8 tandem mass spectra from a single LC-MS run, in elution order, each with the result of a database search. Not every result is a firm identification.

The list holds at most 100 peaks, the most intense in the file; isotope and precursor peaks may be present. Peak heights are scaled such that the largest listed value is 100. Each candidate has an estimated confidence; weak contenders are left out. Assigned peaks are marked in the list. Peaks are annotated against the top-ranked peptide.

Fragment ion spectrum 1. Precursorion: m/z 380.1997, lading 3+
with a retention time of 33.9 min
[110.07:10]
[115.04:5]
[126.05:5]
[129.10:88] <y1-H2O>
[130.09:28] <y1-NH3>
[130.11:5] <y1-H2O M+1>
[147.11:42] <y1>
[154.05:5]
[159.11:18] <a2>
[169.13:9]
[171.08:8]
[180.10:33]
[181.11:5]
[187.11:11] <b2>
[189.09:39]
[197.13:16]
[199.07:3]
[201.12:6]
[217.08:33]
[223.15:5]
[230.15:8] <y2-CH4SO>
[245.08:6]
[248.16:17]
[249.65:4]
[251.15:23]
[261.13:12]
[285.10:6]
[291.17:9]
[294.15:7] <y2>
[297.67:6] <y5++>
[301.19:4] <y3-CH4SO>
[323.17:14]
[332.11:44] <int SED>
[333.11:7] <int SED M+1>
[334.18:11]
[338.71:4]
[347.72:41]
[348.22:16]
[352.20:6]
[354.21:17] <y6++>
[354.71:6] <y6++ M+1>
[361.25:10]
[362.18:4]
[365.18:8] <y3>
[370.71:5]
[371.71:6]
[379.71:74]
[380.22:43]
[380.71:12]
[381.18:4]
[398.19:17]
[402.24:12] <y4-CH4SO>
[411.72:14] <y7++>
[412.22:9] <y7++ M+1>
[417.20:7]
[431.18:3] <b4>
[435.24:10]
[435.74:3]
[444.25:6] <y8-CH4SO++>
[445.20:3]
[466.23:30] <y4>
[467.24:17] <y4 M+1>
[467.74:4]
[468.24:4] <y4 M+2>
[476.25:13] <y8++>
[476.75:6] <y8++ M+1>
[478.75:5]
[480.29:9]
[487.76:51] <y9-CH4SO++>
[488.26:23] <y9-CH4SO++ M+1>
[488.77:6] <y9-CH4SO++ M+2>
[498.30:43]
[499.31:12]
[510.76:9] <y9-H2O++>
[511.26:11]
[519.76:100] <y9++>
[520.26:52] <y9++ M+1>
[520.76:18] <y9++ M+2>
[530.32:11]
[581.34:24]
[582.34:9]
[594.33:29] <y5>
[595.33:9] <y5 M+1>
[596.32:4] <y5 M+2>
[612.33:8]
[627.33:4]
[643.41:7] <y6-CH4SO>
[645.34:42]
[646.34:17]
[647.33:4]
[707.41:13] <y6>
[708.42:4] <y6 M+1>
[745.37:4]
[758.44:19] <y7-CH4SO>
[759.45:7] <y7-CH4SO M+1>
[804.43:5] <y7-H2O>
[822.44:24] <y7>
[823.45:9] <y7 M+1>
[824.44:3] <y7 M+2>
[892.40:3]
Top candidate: VSEDIKTAM[Oxidation]K picked at isotope +1 99%
Elemental formula: C47H84N12O18S; Monoisotopic mass: 1136.5747 Da; Backbone bonds with an ion: 9 of 9; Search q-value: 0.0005; Neutral mass: 1137.577 Da (M+1 peak); Residues whose order the peaks leave open: none

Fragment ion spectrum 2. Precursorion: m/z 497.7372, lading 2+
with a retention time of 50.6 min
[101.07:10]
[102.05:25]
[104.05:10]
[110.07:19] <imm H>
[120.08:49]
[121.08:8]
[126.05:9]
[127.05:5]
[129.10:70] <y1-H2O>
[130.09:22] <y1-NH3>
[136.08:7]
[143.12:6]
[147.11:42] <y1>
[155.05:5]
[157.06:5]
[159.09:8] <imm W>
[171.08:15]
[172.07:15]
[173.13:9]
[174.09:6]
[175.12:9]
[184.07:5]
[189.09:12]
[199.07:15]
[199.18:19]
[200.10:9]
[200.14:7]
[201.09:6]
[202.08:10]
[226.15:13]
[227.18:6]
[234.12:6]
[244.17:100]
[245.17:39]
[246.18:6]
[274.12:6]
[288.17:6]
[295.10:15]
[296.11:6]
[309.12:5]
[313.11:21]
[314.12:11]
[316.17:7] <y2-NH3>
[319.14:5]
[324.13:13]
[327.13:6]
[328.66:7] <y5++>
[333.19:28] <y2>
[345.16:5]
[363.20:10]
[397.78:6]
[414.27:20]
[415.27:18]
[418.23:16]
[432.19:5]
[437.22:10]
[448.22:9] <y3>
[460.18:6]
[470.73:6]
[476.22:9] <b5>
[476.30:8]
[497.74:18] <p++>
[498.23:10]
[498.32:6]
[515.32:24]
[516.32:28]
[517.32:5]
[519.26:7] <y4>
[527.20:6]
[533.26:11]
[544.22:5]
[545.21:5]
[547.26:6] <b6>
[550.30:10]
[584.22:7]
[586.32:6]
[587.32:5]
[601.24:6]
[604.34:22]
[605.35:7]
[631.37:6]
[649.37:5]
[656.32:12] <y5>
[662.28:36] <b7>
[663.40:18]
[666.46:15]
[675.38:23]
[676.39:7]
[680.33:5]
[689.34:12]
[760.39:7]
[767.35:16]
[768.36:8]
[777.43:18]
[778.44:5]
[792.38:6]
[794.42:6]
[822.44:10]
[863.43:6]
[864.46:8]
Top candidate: AN[Ammonia-loss]GIHADWK 40%; alternatively something unlisted 60%
Neutral mass: 993.460 Da

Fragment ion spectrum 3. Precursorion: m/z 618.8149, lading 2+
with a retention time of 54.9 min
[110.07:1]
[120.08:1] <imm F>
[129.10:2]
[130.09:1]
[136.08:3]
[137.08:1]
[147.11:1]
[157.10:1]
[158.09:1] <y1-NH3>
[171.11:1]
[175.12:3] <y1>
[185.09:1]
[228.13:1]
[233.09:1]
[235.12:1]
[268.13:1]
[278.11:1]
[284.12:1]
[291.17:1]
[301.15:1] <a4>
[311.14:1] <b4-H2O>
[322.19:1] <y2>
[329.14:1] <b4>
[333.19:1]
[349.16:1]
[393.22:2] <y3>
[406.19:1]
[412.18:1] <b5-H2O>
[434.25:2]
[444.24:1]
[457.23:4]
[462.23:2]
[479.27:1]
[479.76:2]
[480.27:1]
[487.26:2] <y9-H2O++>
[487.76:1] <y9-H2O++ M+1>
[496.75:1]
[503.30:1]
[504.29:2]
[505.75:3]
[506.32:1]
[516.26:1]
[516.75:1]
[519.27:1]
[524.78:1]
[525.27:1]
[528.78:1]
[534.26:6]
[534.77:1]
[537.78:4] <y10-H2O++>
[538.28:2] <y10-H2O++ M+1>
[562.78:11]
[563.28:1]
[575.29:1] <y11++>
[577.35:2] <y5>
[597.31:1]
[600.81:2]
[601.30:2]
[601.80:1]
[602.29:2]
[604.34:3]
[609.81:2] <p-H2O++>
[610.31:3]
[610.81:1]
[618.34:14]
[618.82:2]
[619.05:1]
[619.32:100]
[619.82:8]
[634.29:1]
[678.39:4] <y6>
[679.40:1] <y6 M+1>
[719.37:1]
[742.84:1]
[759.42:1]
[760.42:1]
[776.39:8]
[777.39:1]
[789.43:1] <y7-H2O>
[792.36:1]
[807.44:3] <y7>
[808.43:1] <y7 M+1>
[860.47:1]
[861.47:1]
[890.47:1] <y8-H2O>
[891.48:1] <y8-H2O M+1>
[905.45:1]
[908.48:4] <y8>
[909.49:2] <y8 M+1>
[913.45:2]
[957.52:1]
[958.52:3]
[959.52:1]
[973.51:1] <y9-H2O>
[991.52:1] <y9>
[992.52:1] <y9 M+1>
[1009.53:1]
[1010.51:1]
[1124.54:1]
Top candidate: SGTT[Dehydrated]TETALAFR 45%; alternatively SGT[Dehydrated]TTETALAFR 35%; alternatively S[Dehydrated]GTTTETALAFR 5%
Localization is not certain.
Neutral mass: 1235.615 Da

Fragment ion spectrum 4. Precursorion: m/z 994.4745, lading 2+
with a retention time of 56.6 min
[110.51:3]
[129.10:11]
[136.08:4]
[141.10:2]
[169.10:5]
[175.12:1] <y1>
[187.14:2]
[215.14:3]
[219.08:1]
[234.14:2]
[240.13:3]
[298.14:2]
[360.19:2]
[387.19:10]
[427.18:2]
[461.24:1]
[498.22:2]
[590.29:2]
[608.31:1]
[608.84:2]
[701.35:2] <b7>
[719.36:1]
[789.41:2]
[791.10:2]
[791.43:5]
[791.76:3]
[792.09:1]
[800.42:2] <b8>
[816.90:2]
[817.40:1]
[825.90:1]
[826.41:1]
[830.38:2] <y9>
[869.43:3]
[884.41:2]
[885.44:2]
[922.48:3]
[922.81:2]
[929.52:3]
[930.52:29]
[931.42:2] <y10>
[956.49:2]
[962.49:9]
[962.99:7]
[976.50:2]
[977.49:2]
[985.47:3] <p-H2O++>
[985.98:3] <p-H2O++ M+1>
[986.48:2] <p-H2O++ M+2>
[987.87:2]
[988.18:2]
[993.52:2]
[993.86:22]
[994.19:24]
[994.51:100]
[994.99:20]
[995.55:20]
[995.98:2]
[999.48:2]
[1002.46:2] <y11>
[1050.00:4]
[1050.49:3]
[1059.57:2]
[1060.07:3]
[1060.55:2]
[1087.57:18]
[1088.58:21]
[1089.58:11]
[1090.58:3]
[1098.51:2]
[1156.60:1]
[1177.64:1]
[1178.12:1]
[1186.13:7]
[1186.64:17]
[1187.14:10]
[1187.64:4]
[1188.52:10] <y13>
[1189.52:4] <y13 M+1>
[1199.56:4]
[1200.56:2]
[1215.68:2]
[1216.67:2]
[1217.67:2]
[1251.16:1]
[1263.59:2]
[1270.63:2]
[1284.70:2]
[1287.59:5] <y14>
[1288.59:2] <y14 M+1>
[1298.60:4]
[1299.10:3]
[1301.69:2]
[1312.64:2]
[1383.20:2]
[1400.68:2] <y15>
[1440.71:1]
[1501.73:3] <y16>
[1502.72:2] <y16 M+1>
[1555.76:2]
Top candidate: ESGNVTLVGEATGGDTGNGPR 90%
Elemental formula: C79H130N26O34; Monoisotopic mass: 1986.9243 Da; Backbone bonds with an ion: 8 of 20; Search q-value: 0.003; Neutral mass: 1986.934 Da; Residues whose order the peaks leave open: E1-V5, G9-E10, G13-P20

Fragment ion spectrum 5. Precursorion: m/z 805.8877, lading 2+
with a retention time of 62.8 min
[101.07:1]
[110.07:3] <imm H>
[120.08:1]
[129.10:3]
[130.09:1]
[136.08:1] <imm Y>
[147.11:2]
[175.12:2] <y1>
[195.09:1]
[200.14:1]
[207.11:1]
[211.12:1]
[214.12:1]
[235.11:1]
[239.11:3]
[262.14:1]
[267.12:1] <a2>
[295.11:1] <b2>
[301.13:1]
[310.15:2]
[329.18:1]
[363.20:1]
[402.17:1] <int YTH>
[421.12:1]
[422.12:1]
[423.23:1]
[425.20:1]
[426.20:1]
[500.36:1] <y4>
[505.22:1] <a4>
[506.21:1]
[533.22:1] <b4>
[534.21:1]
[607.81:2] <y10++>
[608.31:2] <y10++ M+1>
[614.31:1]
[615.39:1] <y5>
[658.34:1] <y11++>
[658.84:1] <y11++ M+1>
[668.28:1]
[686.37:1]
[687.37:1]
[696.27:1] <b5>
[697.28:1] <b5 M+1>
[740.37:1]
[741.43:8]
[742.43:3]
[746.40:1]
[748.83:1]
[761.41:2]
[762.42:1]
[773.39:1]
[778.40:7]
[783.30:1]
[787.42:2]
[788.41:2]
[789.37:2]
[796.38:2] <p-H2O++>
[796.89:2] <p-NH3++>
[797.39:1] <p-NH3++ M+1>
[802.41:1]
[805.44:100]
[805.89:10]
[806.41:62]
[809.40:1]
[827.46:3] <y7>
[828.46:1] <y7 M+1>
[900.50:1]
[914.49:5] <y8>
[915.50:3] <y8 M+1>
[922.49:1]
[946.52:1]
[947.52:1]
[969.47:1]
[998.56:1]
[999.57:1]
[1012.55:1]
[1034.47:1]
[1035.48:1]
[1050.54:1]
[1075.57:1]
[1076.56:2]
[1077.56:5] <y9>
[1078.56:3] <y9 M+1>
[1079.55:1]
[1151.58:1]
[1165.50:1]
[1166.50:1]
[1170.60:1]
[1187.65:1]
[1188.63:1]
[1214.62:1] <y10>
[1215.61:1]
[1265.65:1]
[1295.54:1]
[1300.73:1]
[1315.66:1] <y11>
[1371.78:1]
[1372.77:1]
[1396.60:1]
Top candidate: MYTHYSPDDVILR picked at isotope +1 99%
Elemental formula: C72H108N18O22S; Monoisotopic mass: 1608.7606 Da; Backbone bonds with an ion: 8 of 12; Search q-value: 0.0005; Neutral mass: 1609.761 Da (M+1 peak); Residues whose order the peaks leave open: M1-Y2, P7-D8, V10-L12

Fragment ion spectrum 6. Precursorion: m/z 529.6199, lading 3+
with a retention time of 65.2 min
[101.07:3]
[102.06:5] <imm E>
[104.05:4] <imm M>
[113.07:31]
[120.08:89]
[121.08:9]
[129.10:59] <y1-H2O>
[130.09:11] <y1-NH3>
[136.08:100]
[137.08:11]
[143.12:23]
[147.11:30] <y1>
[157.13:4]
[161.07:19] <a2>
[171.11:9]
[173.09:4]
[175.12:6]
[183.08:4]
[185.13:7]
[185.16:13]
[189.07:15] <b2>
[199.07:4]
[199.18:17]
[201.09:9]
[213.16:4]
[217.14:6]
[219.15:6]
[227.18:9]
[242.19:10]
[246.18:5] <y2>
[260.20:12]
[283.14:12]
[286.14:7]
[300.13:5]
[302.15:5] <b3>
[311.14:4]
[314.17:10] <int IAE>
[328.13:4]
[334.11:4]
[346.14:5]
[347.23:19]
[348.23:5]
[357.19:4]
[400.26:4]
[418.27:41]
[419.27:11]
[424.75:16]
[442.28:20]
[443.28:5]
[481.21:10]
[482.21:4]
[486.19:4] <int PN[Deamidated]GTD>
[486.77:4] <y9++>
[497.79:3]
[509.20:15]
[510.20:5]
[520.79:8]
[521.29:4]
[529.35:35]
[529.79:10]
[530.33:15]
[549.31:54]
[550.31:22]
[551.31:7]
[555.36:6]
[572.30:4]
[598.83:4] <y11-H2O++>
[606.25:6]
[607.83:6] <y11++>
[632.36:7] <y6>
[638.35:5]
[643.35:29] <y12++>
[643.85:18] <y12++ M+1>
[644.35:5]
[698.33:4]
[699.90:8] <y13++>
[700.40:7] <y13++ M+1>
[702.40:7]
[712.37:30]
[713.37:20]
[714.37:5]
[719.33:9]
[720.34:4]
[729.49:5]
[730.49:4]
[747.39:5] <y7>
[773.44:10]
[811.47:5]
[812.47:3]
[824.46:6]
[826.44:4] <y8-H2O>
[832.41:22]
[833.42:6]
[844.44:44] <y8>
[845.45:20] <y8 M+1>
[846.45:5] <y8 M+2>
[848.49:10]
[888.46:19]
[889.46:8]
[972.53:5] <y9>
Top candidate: GMIAEIKPN[Deamidated]GTDIVK 99%
Elemental formula: C69H119N17O23S; Monoisotopic mass: 1585.8385 Da; Backbone bonds with an ion: 9 of 14; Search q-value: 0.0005; Neutral mass: 1585.838 Da; Residues whose order the peaks leave open: G1-M2, E5-I6, G10-I13

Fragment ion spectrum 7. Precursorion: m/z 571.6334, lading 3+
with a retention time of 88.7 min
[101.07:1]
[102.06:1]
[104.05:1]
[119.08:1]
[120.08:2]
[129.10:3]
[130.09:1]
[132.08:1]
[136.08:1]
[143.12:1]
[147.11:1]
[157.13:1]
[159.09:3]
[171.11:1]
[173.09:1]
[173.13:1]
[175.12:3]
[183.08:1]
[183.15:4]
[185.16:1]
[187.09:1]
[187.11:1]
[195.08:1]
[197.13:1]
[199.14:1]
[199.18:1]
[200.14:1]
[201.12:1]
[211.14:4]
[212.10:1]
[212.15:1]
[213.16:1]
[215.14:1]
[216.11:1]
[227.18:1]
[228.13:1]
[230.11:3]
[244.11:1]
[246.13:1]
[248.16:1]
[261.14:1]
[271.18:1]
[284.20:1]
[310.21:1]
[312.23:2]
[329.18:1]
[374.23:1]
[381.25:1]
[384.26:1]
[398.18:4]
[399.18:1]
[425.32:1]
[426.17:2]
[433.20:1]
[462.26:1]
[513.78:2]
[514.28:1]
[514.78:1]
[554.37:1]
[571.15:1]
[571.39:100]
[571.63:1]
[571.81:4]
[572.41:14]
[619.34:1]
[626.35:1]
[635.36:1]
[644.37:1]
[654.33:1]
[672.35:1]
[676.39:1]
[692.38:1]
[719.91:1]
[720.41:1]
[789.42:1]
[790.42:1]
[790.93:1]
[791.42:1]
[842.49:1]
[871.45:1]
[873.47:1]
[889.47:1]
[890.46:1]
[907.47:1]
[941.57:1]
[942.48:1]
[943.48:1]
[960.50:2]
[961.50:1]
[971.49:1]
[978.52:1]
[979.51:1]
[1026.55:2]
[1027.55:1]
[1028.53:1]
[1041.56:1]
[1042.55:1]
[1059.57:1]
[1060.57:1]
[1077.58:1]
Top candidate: not identified
Neutral mass: 1711.878 Da

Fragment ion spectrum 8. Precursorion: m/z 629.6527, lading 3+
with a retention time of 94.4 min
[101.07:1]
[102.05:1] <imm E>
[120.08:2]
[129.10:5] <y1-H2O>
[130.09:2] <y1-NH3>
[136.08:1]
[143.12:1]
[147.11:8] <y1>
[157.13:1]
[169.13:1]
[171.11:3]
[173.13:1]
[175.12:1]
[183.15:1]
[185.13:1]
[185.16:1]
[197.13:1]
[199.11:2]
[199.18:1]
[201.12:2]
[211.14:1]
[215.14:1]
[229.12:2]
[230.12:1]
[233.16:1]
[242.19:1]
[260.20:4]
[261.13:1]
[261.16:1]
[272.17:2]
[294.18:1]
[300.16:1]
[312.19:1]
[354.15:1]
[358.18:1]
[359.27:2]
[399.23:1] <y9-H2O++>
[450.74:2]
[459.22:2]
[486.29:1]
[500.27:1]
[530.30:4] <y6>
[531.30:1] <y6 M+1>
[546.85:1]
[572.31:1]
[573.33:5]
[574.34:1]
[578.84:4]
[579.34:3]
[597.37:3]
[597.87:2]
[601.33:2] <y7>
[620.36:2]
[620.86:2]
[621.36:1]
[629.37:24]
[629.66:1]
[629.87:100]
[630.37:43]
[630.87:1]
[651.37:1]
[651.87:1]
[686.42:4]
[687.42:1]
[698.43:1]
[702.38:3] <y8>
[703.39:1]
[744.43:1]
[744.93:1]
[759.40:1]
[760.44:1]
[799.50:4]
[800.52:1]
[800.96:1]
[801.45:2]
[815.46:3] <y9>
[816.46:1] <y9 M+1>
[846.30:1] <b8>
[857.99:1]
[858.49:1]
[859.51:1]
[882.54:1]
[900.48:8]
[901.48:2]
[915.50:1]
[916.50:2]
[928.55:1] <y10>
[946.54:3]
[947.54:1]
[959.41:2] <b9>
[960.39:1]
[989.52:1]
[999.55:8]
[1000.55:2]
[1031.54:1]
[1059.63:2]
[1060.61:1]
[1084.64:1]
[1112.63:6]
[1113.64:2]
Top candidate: N[Deamidated]GETDVDNILLTAPTGAGK 70%; alternatively NGETDVDN[Deamidated]ILLTAPTGAGK 15%
Localization is not certain.
Neutral mass: 1885.936 Da

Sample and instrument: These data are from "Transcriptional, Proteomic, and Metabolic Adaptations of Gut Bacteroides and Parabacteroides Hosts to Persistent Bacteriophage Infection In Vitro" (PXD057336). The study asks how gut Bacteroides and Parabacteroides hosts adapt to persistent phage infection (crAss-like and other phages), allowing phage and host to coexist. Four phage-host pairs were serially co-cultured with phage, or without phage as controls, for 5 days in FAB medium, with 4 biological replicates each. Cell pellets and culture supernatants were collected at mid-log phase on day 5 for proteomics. Protein cleavage by trypsin. MS/MS on Orbitrap Exploris 480, fragmentation by HCD.